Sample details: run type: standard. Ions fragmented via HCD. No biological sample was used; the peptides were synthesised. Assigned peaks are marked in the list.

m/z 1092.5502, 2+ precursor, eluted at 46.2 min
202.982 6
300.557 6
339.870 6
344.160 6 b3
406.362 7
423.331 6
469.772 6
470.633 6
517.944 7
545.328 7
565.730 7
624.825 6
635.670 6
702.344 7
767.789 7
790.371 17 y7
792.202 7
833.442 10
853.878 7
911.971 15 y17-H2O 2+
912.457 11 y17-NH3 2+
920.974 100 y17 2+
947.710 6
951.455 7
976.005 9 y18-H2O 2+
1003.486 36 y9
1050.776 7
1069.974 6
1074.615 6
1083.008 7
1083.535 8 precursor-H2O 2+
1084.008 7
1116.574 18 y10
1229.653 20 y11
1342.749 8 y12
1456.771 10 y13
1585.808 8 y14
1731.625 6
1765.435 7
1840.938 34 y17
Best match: NTQPGTENLLINVSGDLENR (90%)
Mods: none
Share of listed intensity explained: 63%
Neutral mass: 2183.086 Da
Residues whose order the peaks leave open: N1-Q3, P4-T6, N12-V13, S14-R20